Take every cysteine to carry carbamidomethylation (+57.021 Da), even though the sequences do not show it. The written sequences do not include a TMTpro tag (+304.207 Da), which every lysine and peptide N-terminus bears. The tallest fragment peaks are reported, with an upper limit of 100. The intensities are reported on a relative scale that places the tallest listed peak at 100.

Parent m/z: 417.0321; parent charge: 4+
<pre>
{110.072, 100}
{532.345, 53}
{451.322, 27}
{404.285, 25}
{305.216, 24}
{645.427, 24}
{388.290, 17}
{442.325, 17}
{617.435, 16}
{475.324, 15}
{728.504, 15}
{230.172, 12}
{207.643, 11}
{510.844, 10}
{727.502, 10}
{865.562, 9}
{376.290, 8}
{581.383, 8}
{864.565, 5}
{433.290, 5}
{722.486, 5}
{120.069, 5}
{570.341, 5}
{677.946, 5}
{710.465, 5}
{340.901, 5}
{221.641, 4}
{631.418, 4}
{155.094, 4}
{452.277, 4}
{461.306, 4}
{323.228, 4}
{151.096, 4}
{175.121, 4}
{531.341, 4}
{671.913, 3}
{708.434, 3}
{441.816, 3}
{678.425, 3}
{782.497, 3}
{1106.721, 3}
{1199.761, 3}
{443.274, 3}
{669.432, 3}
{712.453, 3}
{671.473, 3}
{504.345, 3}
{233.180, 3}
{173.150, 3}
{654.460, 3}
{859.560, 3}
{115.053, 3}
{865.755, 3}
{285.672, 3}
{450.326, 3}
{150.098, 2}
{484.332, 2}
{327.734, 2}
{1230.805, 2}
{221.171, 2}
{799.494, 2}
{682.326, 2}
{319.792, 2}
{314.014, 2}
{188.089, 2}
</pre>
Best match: VAGIHKK
Est. probability: 0.99
Mods: only the fixed ones
Molecular formula: C58[13C]21H136N14[15N]6O17
Error: +4.4 ppm
Matched intensity: 57%
Bond coverage: 6 of 6
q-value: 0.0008
Protein: Large ribosomal subunit protein eL13 (Rpl13, P47963)
Residues: 83-89
Fragment assignments: 451.322 y1, 510.844 y3++, 340.901 y3+++, 631.418 y6++, 404.285 b1, 475.324 b2, 532.345 b3, 645.427 b4, 782.497 b5, 376.290 a1, 504.345 a3, 617.435 a4, 110.072 imm(H), 305.216 cleaved tag

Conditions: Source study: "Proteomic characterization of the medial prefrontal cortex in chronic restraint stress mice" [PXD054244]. Organism of origin: Mus musculus. The sample: material: medial prefrontal cortex. Digestion enzyme: trypsin. Instrument | Orbitrap Fusion Lumos.